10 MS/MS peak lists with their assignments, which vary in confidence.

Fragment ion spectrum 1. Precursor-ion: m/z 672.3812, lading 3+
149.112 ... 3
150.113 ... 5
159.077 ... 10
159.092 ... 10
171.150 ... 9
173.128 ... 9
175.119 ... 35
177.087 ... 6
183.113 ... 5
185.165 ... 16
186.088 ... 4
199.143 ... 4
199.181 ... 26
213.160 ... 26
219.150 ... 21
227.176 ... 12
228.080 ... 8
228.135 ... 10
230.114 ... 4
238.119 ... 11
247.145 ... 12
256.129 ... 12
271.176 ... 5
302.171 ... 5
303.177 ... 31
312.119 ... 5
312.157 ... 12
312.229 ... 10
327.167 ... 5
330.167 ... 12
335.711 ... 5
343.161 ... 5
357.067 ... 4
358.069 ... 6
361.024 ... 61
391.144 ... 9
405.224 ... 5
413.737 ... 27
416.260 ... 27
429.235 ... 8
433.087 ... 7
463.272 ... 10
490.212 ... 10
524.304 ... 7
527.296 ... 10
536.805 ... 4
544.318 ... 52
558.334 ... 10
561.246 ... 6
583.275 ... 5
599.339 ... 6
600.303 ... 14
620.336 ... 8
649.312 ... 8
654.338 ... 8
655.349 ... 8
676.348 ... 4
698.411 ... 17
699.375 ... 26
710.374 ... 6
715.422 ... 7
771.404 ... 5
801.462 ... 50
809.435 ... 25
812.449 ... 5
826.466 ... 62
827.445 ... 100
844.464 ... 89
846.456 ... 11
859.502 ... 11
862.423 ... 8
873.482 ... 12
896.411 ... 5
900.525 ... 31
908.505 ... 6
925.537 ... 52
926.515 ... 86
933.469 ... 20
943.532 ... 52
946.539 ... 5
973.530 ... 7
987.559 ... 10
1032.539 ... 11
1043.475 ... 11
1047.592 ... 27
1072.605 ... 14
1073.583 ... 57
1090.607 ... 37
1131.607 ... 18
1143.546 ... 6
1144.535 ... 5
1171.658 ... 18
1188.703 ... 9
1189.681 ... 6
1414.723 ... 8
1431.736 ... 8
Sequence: ILKEDVQVFVK[+43.0058]EQLQR
Confidence in the match: fairly confident
Next best: -
Assigned peaks: 175.119 y(1) | 303.177 y(2) | 416.260 y(3) | 544.318 y(4) | 844.464 y(6) | 943.532 y(7) | 1090.607 y(8) | 1189.681 y(9) | 227.176 b(2) | 599.339 b(5) | 698.411 b(6) | 826.466 b(7) | 413.737 b(7)^2+ | 925.537 b(8) | 463.272 b(8)^2+ | 1072.605 b(9) | 536.805 b(9)^2+ | 527.296 y(4)-NH3 | 655.349 y(5)-H2O | 827.445 y(6)-NH3 | 926.515 y(7)-NH3 | 1073.583 y(8)-NH3 | 809.435 b(7)-NH3 | 405.224 b(7)-NH3^2+ | 908.505 b(8)-NH3 | 199.181 a(2) | 219.150 int VF-CO | 228.135 int VQ | 247.145 int VF | 271.176 int VK[+43.0058] | 343.161 int DVQ

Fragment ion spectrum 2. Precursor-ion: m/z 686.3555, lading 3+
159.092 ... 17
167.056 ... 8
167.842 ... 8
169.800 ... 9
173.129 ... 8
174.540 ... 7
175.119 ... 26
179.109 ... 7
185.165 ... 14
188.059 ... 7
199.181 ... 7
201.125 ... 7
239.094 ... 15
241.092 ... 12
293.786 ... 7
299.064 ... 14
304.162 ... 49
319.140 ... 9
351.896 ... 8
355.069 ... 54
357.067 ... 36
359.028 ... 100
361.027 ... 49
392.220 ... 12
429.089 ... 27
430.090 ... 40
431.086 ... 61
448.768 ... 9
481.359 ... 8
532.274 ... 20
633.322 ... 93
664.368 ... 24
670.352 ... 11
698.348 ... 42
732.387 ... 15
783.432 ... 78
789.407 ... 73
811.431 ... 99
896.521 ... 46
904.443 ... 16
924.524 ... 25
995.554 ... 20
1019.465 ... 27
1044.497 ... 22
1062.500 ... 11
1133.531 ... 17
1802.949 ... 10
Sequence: no reliable match

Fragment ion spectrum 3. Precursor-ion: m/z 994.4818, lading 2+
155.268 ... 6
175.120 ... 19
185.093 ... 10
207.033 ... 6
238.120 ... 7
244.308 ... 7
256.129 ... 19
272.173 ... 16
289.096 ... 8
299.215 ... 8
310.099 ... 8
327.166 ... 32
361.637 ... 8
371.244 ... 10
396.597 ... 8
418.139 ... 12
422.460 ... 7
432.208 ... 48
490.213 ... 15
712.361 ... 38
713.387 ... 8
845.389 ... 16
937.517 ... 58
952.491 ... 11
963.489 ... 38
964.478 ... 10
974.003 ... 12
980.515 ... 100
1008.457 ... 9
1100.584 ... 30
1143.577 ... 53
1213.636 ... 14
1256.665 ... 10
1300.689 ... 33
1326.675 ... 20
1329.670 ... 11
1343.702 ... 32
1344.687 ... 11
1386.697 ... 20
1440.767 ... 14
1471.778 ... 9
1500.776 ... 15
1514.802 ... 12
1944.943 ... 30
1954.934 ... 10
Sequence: AGEC[+57.0215]QVSLYPK[+43.0058]PEDVPR
Confidence in the match: fairly confident
Next best: -
Assigned peaks: 175.120 y(1) | 272.173 y(2) | 371.244 y(3) | 712.361 y(6) | 980.515 y(8) | 1143.577 y(9) | 1256.665 y(10) | 1343.702 y(11) | 418.139 b(4) | 845.389 b(8) | 1008.457 b(9) | 963.489 y(8)-NH3 | 1326.675 y(11)-NH3 | 713.387 y(12)-NH3^2+ | 289.096 int C[+57.0215]Q | 964.478 y(8)-NH3 isotope | 1344.687 y(11) isotope

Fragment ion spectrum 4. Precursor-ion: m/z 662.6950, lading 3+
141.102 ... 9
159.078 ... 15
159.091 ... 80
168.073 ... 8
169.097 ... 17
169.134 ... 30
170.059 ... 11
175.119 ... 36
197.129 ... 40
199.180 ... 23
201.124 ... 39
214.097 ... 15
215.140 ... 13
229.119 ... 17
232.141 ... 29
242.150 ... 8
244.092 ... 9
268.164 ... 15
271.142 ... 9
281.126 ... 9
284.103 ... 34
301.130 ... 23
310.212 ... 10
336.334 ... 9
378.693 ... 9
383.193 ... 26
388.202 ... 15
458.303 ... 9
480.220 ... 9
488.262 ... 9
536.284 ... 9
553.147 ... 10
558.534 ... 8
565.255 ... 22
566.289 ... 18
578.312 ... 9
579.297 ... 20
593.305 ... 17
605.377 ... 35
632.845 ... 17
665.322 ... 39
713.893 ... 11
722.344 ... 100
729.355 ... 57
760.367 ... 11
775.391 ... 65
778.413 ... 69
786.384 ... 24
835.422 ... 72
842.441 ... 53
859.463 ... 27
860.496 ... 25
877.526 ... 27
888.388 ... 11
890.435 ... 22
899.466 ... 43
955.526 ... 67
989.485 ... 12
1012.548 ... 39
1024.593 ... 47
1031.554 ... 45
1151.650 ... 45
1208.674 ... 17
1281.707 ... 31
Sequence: H[+57.0215]LGDLEIPVILYEVYR
Confidence in the match: doubtful
Next best: HLGD[+57.0215]LEIPVILYEVYR (doubtful); [+57.0215]-HLGDLEIPVILYEVYR (doubtful)
The site of the modification is ambiguous.
Assigned peaks, assuming the first: 175.119 y(1) | 566.289 y(4) | 729.355 y(5) | 842.441 y(6) | 955.526 y(7) | 1151.650 y(9) | 480.220 b(4) | 593.305 b(5) | 722.344 b(6) | 835.422 b(7) | 1031.554 b(9) | 310.212 int IPV

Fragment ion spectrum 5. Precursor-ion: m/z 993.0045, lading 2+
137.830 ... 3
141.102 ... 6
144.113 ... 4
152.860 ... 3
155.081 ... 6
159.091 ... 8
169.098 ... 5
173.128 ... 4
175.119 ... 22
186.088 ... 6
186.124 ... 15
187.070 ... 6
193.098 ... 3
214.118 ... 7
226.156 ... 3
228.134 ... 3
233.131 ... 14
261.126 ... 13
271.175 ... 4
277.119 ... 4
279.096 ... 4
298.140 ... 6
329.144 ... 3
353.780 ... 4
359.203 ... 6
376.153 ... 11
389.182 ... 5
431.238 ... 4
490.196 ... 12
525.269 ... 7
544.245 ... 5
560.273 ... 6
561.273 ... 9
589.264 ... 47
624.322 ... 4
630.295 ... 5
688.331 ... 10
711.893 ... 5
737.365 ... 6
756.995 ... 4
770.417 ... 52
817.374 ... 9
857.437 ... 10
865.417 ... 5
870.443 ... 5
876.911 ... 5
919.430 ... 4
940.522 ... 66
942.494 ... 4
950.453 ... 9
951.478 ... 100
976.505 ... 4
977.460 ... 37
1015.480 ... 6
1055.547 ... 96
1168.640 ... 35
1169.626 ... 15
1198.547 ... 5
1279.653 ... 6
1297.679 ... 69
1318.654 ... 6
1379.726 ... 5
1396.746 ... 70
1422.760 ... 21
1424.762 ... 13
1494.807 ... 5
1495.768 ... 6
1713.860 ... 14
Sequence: M[+15.9949]LDNVVEIN[+0.9840]GLPLQ[+0.9840]QQR
Confidence in the match: fairly confident
Next best: M[+15.9949]LDNVVEIN[+0.9840]GLPLQQQ[+0.9840]R (doubtful)
The site of the modification is ambiguous.
Assigned peaks, assuming the first: 175.119 y(1) | 431.238 y(3) | 560.273 y(4) | 770.417 y(6) | 940.522 y(8) | 1055.547 y(9) | 1168.640 y(10) | 1297.679 y(11) | 1396.746 y(12) | 261.126 b(2) | 376.153 b(3) | 490.196 b(4) | 589.264 b(5) | 688.331 b(6) | 817.374 b(7) | 1279.653 y(11)-H2O | 1379.726 y(12)-NH3 | 525.269 b(5)-CH4SO | 1198.547 b(11)-NH3 | 233.131 a(2) | 561.273 a(5) | 186.124 int NV-CO | 214.118 int NV | 329.144 int DNV | 1169.626 y(10) isotope

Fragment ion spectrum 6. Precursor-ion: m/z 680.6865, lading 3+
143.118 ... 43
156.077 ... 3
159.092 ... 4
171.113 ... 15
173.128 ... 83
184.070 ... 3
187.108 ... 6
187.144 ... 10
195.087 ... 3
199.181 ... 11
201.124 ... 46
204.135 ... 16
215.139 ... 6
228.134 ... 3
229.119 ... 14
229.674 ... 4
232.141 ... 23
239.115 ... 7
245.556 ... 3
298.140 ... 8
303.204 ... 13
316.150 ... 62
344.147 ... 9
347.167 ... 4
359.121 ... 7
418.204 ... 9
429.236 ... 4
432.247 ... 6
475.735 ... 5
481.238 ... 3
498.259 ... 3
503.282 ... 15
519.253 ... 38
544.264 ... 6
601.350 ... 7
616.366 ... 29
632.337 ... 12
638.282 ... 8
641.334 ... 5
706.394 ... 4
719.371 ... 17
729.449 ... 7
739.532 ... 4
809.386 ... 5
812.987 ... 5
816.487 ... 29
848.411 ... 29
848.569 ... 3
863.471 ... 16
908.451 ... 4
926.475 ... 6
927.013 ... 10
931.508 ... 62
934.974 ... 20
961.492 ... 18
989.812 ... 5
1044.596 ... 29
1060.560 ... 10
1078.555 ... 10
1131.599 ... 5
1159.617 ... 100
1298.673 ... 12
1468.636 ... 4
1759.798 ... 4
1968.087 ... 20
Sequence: AVDENVLHTVIESLTADGR with an M+1 precursor
Confidence in the match: confident
Next best: -
Assigned peaks: 232.141 y(2) | 347.167 y(3) | 418.204 y(4) | 519.253 y(5) | 632.337 y(6) | 719.371 y(7) | 848.411 y(8) | 961.492 y(9) | 1060.560 y(10) | 1298.673 y(12) | 934.974 y(17)^2+ | 171.113 b(2) | 1078.555 b(10) | 641.334 y(12)-NH3^2+ | 143.118 a(2) | 344.147 int VDE | 359.121 int DEN | 429.236 int VIES

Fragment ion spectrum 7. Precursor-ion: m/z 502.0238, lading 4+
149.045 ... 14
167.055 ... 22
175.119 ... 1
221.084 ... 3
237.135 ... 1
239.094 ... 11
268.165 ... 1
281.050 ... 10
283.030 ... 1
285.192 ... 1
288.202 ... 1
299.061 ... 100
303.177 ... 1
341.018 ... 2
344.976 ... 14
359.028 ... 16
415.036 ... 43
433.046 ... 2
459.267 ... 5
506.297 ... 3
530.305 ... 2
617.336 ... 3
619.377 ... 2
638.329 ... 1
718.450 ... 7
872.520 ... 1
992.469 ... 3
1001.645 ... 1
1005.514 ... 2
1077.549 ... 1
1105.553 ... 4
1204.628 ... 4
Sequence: VHQGFDHK[+43.0058]LVALSAGVQR
Confidence in the match: doubtful
Next best: -
Assigned peaks: 175.119 y(1) | 303.177 y(2) | 459.267 y(4) | 530.305 y(5) | 617.336 y(6) | 237.135 b(2) | 992.469 b(8) | 1105.553 b(9) | 1204.628 b(10) | 638.329 b(11)^2+ | 1077.549 a(9)

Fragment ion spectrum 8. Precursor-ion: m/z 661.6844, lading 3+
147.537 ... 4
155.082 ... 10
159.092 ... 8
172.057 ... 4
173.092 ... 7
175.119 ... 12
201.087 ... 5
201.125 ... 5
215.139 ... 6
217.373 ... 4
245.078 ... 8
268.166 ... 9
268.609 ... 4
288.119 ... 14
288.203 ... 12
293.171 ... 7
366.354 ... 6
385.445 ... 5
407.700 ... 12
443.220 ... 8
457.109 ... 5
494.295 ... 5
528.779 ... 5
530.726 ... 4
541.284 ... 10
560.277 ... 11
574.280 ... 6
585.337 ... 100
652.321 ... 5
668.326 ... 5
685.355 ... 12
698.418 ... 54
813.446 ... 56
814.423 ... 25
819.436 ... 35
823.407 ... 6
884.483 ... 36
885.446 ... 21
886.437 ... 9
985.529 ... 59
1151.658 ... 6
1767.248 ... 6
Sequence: K[+43.0058]AVDEVEALTADLPAELR
Confidence in the match: tentative
Next best: [+43.0058]-KAVDEVEALTADLPAELR (doubtful)
The site of the modification is ambiguous.
Assigned peaks, assuming the first: 175.119 y(1) | 288.203 y(2) | 585.337 y(5) | 293.171 y(5)^2+ | 698.418 y(6) | 813.446 y(7) | 884.483 y(8) | 985.529 y(9) | 685.355 b(6) | 407.700 b(7)^2+ | 443.220 b(8)^2+ | 668.326 b(6)-NH3 | 541.284 b(10)-H2O^2+ | 155.082 int TA-H2O | 173.092 int TA | 201.087 int EA | 215.139 int LT | 245.078 int DE | 288.119 int TAD

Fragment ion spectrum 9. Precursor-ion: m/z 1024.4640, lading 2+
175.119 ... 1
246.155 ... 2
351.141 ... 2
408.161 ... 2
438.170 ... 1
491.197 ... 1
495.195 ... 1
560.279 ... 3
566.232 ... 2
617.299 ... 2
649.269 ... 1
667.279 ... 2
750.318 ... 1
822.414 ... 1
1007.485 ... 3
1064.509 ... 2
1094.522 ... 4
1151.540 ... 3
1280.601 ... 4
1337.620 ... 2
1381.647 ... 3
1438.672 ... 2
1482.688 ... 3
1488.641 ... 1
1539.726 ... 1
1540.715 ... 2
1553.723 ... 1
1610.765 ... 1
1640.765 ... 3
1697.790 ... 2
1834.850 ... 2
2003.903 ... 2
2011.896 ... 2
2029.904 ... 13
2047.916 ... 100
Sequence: M[+15.9949]VT[+27.9949]YAGADKESGQFSWAR
Confidence in the match: doubtful
Next best: [+27.9949]-M[+15.9949]VTYAGADKESGQFSWAR (doubtful)
The site of the modification is ambiguous.
Assigned peaks, assuming the first: 175.119 y(1) | 246.155 y(2) | 1381.647 y(12) | 1438.672 y(13) | 667.279 b(6) | 649.269 b(6)-H2O | 2047.916 precursor

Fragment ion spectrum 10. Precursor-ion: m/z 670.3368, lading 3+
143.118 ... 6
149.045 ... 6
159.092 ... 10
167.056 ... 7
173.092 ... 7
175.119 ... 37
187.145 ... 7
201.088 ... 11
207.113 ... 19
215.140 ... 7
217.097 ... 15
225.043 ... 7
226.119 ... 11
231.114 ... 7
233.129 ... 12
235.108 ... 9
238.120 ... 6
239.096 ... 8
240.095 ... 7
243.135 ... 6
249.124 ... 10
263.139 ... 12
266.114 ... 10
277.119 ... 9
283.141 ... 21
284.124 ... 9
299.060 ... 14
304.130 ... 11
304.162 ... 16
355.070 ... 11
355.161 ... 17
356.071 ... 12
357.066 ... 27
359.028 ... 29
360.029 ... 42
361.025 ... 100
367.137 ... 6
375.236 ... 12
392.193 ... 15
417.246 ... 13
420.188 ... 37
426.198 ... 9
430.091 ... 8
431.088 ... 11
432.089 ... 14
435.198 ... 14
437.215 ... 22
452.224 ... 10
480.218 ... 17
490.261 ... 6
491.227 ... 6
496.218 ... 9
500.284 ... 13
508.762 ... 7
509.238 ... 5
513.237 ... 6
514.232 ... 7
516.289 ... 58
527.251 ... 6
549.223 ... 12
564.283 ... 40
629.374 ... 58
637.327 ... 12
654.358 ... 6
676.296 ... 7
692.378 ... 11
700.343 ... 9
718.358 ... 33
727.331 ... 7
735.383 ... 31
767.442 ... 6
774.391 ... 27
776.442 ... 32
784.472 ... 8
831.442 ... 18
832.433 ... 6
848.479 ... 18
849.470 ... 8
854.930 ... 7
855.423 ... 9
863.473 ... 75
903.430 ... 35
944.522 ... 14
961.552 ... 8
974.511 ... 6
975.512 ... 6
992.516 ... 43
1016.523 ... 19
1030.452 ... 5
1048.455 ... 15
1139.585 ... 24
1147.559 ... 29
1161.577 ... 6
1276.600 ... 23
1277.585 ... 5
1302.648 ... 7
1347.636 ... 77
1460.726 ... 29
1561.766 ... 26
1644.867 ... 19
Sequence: FSSPQEATAELLK[+43.0058]M[+15.9949]LER
Confidence in the match: fairly confident
Next best: -
Assigned peaks: 175.119 y(1) | 304.162 y(2) | 417.246 y(3) | 564.283 y(4) | 735.383 y(5) | 961.552 y(7) | 235.108 b(2) | 676.296 b(6) | 1048.455 b(10) | 500.284 y(4)-CH4SO | 718.358 y(5)-NH3 | 784.472 y(6)-CH4SO | 831.442 y(6)-NH3 | 944.522 y(7)-NH3 | 217.097 b(2)-H2O | 304.130 b(3)-H2O | 1030.452 b(10)-H2O | 207.113 a(2) | 832.433 y(6)-NH3 isotope

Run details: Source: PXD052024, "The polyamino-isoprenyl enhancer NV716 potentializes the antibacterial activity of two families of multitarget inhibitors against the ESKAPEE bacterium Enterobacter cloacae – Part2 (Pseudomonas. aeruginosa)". Source species: Pseudomonas aeruginosa BWHPSA046. Lysate (1 mg/mL) incubated with CyC32yne 200 µM or DMSO overnight; click reaction with desthiobiotin-PEG3-azide; acetone precipitation; streptavidin enrichment; in-gel trypsin digestion; nanoLC-MS/MS on Q Exactive Plus (HCD). The protein sample was treated with trypsin for digestion. Instrument | Q Exactive Plus. Fragment m/z values are singly charged equivalents where a charge could be assigned, and as recorded otherwise.